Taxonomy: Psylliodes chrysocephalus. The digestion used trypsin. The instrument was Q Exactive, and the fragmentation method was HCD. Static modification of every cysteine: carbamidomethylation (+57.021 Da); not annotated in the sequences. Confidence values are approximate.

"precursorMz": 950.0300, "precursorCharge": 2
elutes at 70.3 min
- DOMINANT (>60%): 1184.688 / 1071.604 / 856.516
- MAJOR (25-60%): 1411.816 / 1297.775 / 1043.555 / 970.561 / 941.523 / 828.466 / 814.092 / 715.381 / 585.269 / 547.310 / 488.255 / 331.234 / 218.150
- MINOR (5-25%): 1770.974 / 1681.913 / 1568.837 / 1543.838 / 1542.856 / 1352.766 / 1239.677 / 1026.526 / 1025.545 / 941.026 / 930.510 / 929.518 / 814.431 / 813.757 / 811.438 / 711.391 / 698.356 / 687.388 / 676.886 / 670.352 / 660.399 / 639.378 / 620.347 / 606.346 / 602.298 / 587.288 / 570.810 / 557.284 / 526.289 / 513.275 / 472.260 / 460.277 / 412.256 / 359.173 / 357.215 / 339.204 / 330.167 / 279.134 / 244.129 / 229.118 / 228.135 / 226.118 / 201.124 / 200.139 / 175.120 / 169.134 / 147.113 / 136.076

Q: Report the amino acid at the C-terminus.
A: Residue: lysine (K).

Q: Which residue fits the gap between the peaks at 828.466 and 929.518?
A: The interval measures 101.052 and matches threonine (T), residue mass 101.048.

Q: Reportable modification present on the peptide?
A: No, none.

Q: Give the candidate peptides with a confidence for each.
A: KDLMNILTNPVISEIAK
Match confidence: 90%

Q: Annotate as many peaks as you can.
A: 1184.688 [y11] | 1071.604 [y10] | 856.516 [y8] | 547.310 [y5] | 715.381 [b6] | 218.150 [y2] | 1043.555 [b9] | 585.269 [b5-NH3] | 828.466 [b7] | 970.561 [y9] | 1411.816 [y13] | 941.523 [prec-NH3(2+)] | 331.234 [y3] | 1297.775 [y12] | 488.255 [b4] | 244.129 [b2] | 698.356 [b6-NH3] | 660.399 [y6] | 1542.856 [y14] | 357.215 [b3] | 147.113 [y1] | 1239.677 [b11] | 687.388 [a6] | 929.518 [b8] | 620.347 [b11(2+)] | 1352.766 [b12] | 570.810 [b10(2+)] | 226.118 [b2-H2O] | 941.026 [prec-H2O(2+)] | 200.139 [y2-H2O] | 602.298 [b5] | 460.277 [y4] | 229.118 [internal DL] | 359.173 [internal LMN] | 1026.526 [b9-NH3] | 1681.913 [b15] | 711.391 [b13-H2O(2+)] | 1568.837 [b14] | 201.124 [y2-NH3] | 676.886 [b12(2+)] | 339.204 [b3-H2O] | 330.167 [internal ISE] | 526.289 [internal PVISE] | 472.260 [internal LMNI] | 228.135 [internal NI] | 1025.545 [b9-H2O] | 811.438 [b7-NH3] | 513.275 [b9-H2O(2+)] | 1770.974 [y16]

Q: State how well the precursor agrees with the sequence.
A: The theoretical value, m/z 950.0346, yields a relative error of -4.9 ppm.

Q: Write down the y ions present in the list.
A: y1, y2, y3, y4, y5, y6, y8, y9, y10, y11, y12, y13, y14 and y16.